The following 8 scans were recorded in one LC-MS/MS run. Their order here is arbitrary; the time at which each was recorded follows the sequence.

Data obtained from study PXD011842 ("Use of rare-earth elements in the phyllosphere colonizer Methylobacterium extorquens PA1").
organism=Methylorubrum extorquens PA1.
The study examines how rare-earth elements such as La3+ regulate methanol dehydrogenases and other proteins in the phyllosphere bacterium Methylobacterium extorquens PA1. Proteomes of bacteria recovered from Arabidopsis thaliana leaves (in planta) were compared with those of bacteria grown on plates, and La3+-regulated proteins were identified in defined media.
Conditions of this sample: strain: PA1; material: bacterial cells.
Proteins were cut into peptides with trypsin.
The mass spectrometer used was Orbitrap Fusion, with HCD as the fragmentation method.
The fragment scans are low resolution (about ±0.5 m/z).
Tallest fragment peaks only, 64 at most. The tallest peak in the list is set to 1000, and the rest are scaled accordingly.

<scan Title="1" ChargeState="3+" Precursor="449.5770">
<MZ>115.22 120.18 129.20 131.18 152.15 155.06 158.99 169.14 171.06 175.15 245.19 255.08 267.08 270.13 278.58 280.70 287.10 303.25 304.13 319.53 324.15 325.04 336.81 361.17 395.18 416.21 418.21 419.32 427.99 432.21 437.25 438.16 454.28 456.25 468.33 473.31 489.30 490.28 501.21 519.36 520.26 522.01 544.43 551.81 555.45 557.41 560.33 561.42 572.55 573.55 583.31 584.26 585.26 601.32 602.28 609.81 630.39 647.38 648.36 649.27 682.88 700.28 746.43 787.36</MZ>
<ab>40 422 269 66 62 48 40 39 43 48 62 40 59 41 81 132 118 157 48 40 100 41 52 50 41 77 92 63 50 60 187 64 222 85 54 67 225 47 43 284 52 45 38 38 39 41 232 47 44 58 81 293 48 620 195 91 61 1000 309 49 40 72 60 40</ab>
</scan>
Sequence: KGPGNFVSAADRK
P(correct): 99%
Annotated peaks:
120.18,F immonium
129.20,y1-H2O
169.14,b2-NH3
280.70,y5++
303.25,y2
324.15,y6++
418.21,y3
437.25,b5-NH3
438.16,b5-NH3 iso1
454.28,b5
456.25,b10-H2O++
489.30,y4
490.28,y4 iso1
560.33,y5
561.42,y5 iso1
583.31,b6-H2O
584.26,b6-NH3
585.26,b6-NH3 iso1
601.32,b6
602.28,b6 iso1
609.81,y12++
647.38,y6
648.36,y6 iso1
746.43,y7
787.36,b8
Recorded at 14.3 min

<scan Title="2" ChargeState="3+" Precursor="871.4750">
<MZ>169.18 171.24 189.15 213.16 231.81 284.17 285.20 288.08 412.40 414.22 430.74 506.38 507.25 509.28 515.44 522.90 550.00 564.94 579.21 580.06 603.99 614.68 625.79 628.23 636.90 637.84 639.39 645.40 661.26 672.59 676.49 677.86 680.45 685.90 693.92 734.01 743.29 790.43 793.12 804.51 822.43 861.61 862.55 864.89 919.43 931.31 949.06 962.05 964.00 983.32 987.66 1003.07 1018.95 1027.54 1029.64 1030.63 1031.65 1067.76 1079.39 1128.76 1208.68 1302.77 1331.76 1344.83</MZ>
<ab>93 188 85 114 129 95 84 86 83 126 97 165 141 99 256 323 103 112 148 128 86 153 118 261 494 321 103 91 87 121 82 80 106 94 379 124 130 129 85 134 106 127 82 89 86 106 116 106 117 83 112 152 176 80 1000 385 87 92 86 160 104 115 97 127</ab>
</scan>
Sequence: YRADAPALEGIDLVVPAGSTTALVGR
P(correct): 99%
Annotated peaks:
506.38,b4
515.44,y5
522.90,b10++
564.94,y12++
614.68,y13++
636.90,b12++
734.01,b14-H2O++
743.29,b14++
804.51,y8
861.61,y9
862.55,y9 iso1
987.66,b9
1018.95,y21++
1027.54,b10-NH3
1029.64,y11
1030.63,y11 iso1
1128.76,y12
Recorded at 85.4 min

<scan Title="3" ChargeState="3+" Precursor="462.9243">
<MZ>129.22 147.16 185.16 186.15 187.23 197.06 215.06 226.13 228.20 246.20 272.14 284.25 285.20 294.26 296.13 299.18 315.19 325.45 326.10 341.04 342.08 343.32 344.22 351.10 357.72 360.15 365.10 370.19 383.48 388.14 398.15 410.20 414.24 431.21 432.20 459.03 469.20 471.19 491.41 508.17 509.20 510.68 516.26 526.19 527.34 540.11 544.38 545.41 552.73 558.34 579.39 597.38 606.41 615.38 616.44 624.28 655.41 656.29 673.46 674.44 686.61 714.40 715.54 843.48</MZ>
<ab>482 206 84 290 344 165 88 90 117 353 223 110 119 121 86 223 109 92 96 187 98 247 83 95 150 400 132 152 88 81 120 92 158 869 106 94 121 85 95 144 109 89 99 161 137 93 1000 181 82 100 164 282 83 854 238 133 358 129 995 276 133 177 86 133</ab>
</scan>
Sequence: VKADGSGVELANVK
P(correct): 99%
Annotated peaks:
129.22,y1-H2O
147.16,y1
228.20,b2
246.20,y2
299.18,b3
357.72,b8++
360.15,y3
414.24,b4
431.21,y4
432.20,y4 iso1
459.03,y9++
471.19,b5
544.38,y5
545.41,y5 iso1
558.34,b6
615.38,b7
616.44,b7 iso1
655.41,y6-H2O
656.29,y6-H2O iso1
673.46,y6
674.44,y6 iso1
714.40,b8
715.54,b8 iso1
843.48,b9
Recorded at 29.9 min

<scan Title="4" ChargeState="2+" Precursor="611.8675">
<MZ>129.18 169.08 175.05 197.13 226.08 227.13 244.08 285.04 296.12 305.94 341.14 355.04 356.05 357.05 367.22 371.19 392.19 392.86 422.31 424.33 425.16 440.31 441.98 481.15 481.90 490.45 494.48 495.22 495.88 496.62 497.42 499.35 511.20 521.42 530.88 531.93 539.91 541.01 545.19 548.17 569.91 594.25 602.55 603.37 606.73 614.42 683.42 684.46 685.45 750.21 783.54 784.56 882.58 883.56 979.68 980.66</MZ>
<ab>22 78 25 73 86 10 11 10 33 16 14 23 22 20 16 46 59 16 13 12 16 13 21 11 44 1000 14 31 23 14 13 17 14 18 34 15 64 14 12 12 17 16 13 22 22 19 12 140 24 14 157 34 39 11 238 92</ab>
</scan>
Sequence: GSVPVVANKPVR
P(correct): 99%
Annotated peaks:
175.05,y1
226.08,b3-H2O
371.19,y3
392.19,y7++
441.98,y8++
490.45,y9++
539.91,y10++
684.46,y6
685.45,y6 iso1
783.54,y7
784.56,y7 iso1
882.58,y8
883.56,y8 iso1
979.68,y9
980.66,y9 iso1
Recorded at 22.4 min

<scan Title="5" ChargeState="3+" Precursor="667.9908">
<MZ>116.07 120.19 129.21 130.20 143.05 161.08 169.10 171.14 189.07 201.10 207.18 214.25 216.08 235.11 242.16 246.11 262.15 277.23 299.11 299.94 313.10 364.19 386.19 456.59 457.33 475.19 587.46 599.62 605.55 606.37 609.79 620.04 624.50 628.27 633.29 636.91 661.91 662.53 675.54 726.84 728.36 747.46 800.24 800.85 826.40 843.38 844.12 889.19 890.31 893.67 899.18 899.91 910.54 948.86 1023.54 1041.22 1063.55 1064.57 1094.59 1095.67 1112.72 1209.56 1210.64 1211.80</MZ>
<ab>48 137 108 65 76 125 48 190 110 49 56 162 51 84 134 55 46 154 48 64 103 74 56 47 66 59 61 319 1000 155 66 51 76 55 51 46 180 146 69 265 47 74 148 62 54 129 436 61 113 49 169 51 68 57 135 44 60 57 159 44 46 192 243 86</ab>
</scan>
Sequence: STQSFEIPAEFREFADK
P(correct): 99%
Annotated peaks:
120.19,F immonium
129.21,y1-H2O
161.08,a2
171.14,b2-H2O
189.07,b2
262.15,y2
299.11,b3-H2O
386.19,b4-H2O
599.62,y15-H2O+++
605.55,y10++ or y15+++
661.91,y11++
726.84,y12++
747.46,y6-H2O
800.24,y13++
843.38,y14++
890.31,b8
1023.54,y8-H2O
1094.59,y9-H2O
1095.67,y9-H2O iso1
1209.56,y10
Recorded at 74.3 min

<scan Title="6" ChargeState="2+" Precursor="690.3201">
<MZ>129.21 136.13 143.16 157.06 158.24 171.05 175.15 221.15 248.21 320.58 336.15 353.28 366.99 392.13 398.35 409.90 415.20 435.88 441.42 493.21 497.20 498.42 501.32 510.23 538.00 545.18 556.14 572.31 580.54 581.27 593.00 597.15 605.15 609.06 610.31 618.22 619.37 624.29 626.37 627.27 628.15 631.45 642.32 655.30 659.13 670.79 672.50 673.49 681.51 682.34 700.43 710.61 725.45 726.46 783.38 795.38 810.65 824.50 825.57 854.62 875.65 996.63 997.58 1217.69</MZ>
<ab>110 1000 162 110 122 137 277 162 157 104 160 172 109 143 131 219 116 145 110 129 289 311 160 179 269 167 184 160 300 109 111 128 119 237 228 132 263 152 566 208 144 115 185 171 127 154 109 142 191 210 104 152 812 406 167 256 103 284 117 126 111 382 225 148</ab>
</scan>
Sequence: YGYGDVVEGQHR
P(correct): 99%
Annotated peaks:
157.06,y1-H2O
175.15,y1
221.15,b2
497.20,y4
556.14,b5
580.54,y10++
609.06,y11++
626.37,y5
627.27,y5 iso1
655.30,b6
681.51,precursor-H2O++
725.45,y6
726.46,y6 iso1
824.50,y7
825.57,y7 iso1
996.63,y9
997.58,y9 iso1
Recorded at 32.1 min

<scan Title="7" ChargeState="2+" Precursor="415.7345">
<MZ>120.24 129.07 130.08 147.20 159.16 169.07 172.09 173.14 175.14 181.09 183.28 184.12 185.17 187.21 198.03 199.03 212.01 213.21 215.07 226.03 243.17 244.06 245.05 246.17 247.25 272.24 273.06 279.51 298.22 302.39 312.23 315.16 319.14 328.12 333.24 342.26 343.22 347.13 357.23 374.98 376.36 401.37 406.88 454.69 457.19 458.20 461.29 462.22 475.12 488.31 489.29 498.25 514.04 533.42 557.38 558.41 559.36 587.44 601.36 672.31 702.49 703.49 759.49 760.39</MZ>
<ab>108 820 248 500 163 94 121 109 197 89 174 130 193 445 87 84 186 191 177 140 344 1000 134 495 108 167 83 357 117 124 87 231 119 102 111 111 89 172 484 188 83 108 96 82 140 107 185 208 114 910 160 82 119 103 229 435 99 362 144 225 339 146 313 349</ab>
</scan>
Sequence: AGDVIEVK
P(correct): 99%
Annotated peaks:
129.07,b2
147.20,y1
226.03,b3-H2O
244.06,b3
246.17,y2
406.88,precursor-H2O++
488.31,y4
489.29,y4 iso1
587.44,y5
702.49,y6
703.49,y6 iso1
759.49,y7
Recorded at 27.2 min

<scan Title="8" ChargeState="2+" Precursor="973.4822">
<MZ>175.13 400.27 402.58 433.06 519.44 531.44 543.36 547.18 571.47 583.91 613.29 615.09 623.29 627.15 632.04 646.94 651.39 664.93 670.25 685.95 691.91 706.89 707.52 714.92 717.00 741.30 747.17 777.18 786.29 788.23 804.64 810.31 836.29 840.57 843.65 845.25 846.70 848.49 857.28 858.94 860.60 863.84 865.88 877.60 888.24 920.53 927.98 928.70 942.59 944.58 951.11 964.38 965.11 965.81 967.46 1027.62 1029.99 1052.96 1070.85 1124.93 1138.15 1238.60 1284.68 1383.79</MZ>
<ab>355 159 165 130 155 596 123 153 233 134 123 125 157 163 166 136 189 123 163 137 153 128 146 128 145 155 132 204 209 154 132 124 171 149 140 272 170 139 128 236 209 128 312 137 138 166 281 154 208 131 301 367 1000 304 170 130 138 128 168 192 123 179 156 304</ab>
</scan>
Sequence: NTC[Carbamidomethyl]GIVC[Carbamidomethyl]APITLDEARR
P(correct): 99%
Annotated peaks:
175.13,y1
402.58,y3
433.06,b4
531.44,y4
571.47,y10++
786.29,y14++
860.60,y7
865.88,y15++
964.38,precursor-H2O++
1070.85,y9
1284.68,y11-NH3
1383.79,y12-NH3
Recorded at 54.3 min